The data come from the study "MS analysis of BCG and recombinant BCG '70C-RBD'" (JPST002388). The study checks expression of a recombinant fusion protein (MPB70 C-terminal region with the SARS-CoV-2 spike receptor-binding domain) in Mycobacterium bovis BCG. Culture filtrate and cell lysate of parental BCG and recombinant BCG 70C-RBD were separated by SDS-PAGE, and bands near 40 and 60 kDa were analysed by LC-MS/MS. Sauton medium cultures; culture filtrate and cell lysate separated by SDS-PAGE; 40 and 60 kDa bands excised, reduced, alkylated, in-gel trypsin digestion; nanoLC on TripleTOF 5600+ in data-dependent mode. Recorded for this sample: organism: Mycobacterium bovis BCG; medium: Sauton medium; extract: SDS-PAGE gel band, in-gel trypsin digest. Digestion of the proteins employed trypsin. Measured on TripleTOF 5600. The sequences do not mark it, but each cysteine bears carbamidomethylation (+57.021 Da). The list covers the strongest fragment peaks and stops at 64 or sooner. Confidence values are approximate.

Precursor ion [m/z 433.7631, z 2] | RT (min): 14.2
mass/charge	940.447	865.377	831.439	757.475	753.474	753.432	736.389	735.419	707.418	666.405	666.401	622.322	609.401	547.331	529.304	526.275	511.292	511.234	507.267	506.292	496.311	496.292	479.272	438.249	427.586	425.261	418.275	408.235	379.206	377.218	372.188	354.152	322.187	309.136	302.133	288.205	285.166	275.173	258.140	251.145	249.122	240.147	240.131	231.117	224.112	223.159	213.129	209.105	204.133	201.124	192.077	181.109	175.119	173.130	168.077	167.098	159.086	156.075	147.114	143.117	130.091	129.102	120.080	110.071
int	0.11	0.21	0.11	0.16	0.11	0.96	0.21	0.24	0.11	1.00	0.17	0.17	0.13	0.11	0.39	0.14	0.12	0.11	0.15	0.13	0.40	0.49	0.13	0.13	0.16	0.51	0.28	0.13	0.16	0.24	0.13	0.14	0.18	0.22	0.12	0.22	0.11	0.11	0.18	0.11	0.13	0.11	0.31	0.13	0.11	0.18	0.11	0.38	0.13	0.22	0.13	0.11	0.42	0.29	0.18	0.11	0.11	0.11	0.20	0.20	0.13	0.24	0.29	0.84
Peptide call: LSGIAHLR [secure]
PTMs: none | Molecular formula: C38H67N13O10 | Theoretical neutral mass: 865.5134 Da | Precursor mass error: -2.0 ppm | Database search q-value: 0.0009 | Precursor neutral mass: 865.512 Da | Order taken from the database: none
Annotated peaks: 175.119 y1, 288.205 y2, 425.261 y3, 496.292 y4, 609.401 y5, 666.405 y6, 753.432 y7, 377.218 y7²⁺, 201.124 b2, 258.140 b3, 408.235 y3-NH3, 479.272 y4-NH3, 240.147 y4-NH3²⁺, 735.419 y7-H2O, 736.389 y7-NH3, 240.131 b3-H2O, 173.130 a2, 181.109 AH-CO internal, 209.105 AH internal, 322.187 IAH internal, 379.206 GIAH internal, 110.071 immonium H